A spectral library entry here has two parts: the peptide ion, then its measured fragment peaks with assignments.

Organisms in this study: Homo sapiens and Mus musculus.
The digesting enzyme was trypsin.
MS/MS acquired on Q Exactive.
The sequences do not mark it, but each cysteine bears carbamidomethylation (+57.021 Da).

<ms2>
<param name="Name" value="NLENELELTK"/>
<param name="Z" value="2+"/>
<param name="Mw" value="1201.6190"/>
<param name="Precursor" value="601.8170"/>
<mz_array>120.08 126.09 129.10 130.09 136.08 136.13 138.09 141.10 147.11 155.12 173.13 175.12 181.06 183.11 185.17 200.14 201.12 211.11 215.14 219.09 219.75 228.13 229.12 243.13 244.09 248.16 257.86 265.64 281.43 291.72 303.21 310.24 321.85 357.18 361.24 423.13 423.19 459.27 486.22 490.28 615.27 656.40 733.42 846.47 847.45 975.50 1021.92 1098.57</mz_array>
<intensity_array>2.02 3.55 2.42 2.99 2.21 1.61 1.99 2.62 3.99 15.82 1.75 4.85 2.04 30.13 2.28 100.00 7.20 10.79 5.47 1.91 2.35 23.89 3.62 3.88 4.30 10.78 2.21 2.57 2.32 3.08 3.76 3.14 3.47 17.10 15.47 5.94 11.65 5.64 5.29 10.22 4.51 6.15 5.11 29.93 7.75 86.04 5.99 16.81</intensity_array>
<annotation>"" "" "y1-H2O" "y1-NH3" "" "" "" "" "y1" "" "" "" "" "" "" "a2" "" "b2-NH3" "LT internal" "" "" "b2" "" "LE internal" "EN internal" "y2" "" "" "" "" "" "" "" "b3" "y3" "" "" "" "LENE internal" "y4" "" "" "" "" "" "y8" "" ""</annotation>
</ms2>
Match confidence: 99%

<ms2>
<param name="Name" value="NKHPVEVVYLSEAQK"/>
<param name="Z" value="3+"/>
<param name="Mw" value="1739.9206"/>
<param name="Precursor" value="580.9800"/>
<mz_array>126.09 129.10 130.09 136.08 144.07 161.09 169.13 171.08 181.06 195.09 197.13 216.10 217.08 231.12 240.13 249.16 258.14 303.21 345.23 346.21 349.23 353.19 362.19 380.21 388.72 403.22 418.24 424.04 429.74 433.21 437.72 438.22 447.26 459.27 518.27 531.33 548.33 562.28 564.29 570.26 572.36 576.31 619.79 662.35 669.32 675.37 705.35 722.04 727.72 728.37 774.39 786.42 788.44 804.44 838.43 846.91 874.43 887.43 937.50 1032.54 1066.55 1523.73 1524.74 1651.78</mz_array>
<intensity_array>9.47 17.28 5.33 31.11 5.79 5.45 13.68 5.83 6.80 6.22 9.85 21.93 6.37 7.59 5.19 6.66 7.88 72.37 11.01 18.76 33.86 7.64 5.27 14.13 7.73 12.41 24.52 13.63 6.29 11.58 5.29 7.59 10.28 46.60 6.50 7.87 23.78 100.00 7.97 6.18 7.17 6.16 18.33 5.29 11.05 49.75 13.17 6.11 7.44 5.16 5.41 7.17 5.26 60.36 91.14 6.42 13.68 5.17 13.16 7.16 6.63 17.54 21.14 11.86</intensity_array>
<annotation>"" "y1-H2O" "y1-NH3" "immonium Y" "" "" "PV-CO internal" "" "" "" "PV internal" "" "SE internal" "" "" "" "y2-NH3" "" "" "y3" "" "b6(2+)" "b3-H2O" "b3" "" "" "" "" "" "" "" "" "" "" "" "" "" "y5" "" "" "" "" "" "" "" "y6" "" "" "" "" "" "b7-H2O" "" "b7" "y7" "" "" "" "y8" "" "" "" "" ""</annotation>
</ms2>
Match confidence: 99%

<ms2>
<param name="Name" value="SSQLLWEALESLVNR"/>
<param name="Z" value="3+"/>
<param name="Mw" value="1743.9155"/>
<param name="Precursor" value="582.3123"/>
<mz_array>126.09 129.10 157.13 159.09 172.07 173.13 175.12 185.13 187.09 201.12 215.14 216.10 228.13 229.12 243.13 259.12 272.13 285.12 288.20 289.16 300.17 303.13 307.14 308.12 312.15 316.13 325.15 342.18 371.20 387.17 388.23 398.20 401.29 416.21 501.31 511.29 529.30 587.37 588.35 699.38 715.37 717.39 812.45 819.45 821.44 830.47 844.42 901.51 915.46 947.55 1030.55 1060.63 1063.53 1141.62 1159.70 1176.61 1275.67 1288.74 1386.71 1404.72 1595.86 1607.85 1629.92 1642.86</mz_array>
<intensity_array>39.50 4.86 5.21 21.07 4.70 4.97 24.67 4.72 4.92 10.17 5.09 5.27 5.91 5.69 8.34 8.76 8.98 5.58 6.65 20.63 7.92 14.09 5.71 7.15 4.98 10.89 13.87 18.57 6.41 7.42 57.08 4.54 12.45 19.71 27.95 5.99 11.57 25.68 100.00 19.15 6.38 86.91 4.57 40.26 5.91 30.13 8.58 27.98 12.47 5.36 12.60 6.01 12.82 7.13 8.51 5.89 4.66 13.48 8.78 15.98 9.43 6.09 7.32 7.57</intensity_array>
<annotation>"" "" "AL-CO internal" "immonium W" "" "SL-CO internal" "y1" "AL internal" "" "SL internal" "LE-CO internal" "SQ internal" "" "" "LE internal" "" "y2-NH3" "b3-H2O" "" "y2" "LW internal" "b3" "" "" "" "WE internal" "" "" "" "WEA internal" "y3" "b4-H2O" "" "b4" "y4" "b5-H2O" "b5" "" "y5" "y6-H2O" "b6" "y6" "" "" "" "y7" "b7" "y8" "b8" "" "y9" "" "" "" "" "" "" "" "" "" "" "" "" ""</annotation>
</ms2>
Match confidence: 99%